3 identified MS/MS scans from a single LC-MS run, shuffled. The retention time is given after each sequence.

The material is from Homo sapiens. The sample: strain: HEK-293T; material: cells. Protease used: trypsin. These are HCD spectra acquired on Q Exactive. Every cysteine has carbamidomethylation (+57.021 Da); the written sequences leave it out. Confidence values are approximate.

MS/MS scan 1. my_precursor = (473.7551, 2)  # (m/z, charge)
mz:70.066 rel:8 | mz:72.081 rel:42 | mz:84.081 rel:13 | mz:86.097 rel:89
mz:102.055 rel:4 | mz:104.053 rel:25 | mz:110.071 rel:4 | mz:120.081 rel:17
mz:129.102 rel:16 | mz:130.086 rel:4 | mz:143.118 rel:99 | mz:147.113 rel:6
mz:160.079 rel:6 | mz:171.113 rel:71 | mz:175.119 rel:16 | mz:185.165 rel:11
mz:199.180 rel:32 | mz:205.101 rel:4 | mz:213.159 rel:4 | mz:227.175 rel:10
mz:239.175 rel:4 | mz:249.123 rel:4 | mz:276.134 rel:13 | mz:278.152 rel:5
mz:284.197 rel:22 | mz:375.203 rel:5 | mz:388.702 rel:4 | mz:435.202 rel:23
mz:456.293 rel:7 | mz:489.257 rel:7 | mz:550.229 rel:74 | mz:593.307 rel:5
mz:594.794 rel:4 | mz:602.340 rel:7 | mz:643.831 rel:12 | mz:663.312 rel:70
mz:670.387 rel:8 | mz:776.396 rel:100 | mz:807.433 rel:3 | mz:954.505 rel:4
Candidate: AVLIDMER - 0.99
Fragment assignments:
y1	175.119
y3	435.202
y4	550.229
y5	663.312
y6	776.396
y6(2+)	388.702
b2	171.113
b3	284.197
a2	143.118
internal VL-CO	185.165
internal LI-CO	199.180
internal VL	213.159
internal LI	227.175
imm(V)	72.081
imm(L/I)	86.097
imm(E)	102.055
imm(M)	104.053
tR = 45.1 min

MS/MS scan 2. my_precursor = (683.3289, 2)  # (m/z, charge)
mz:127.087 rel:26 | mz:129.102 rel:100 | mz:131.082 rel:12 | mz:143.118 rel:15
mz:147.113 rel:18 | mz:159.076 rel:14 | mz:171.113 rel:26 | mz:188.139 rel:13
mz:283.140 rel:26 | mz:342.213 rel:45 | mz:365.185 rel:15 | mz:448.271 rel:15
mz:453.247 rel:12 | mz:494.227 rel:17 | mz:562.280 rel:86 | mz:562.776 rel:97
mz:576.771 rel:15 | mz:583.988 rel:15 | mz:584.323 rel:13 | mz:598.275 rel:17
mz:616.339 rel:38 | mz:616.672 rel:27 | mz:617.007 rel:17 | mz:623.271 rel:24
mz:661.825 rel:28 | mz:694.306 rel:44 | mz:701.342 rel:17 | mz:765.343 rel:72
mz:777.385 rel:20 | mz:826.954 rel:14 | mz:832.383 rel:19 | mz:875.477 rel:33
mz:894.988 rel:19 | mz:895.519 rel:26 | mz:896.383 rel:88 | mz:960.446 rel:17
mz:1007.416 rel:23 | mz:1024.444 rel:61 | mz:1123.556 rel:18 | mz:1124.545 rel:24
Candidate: VAK[+43.0058]QMAAEEAM[+15.9949]K - 0.90
Fragment assignments:
y1	147.113
y3	365.185
y4	494.227
y5	623.271
y6	694.306
y7	765.343
y8	896.383
y9	1024.444
y10(2+)	598.275
b2	171.113
b3	342.213
y1-H2O	129.102
y7-CH4SO	701.342
y8-CH4SO	832.383
y9-CH4SO	960.446
y9-NH3	1007.416
b4-NH3	453.247
a2	143.118
tR = 28.4 min

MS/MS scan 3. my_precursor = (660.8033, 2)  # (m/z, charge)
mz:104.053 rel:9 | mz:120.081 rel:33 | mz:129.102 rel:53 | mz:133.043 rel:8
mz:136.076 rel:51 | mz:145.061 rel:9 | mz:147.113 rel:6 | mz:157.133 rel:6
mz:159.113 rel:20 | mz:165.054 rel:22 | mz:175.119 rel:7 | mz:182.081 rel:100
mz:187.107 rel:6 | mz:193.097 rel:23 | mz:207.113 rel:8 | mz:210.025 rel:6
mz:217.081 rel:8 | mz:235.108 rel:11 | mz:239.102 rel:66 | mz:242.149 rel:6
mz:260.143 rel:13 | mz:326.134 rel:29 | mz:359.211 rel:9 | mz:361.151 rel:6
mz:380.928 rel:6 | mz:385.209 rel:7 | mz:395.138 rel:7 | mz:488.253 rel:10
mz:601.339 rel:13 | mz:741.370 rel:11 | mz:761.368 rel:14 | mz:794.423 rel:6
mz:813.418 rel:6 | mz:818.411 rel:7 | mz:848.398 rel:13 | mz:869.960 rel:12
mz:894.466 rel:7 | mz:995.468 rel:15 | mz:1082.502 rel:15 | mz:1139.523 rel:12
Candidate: MKVELCSFSGY - 0.98
Fragment assignments:
y1	182.081
y2	239.102
y3	326.134
b2	260.143
b3	359.211
b4	488.253
b5	601.339
b6	761.368
b7	848.398
b8	995.468
b9	1082.502
b10	1139.523
internal SG	145.061
internal SF-CO	207.113
internal SF	235.108
internal LCS	361.151
internal CSF	395.138
imm(M)	104.053
imm(F)	120.081
imm(C(cam))	133.043
imm(Y)	136.076
tR = 56.2 min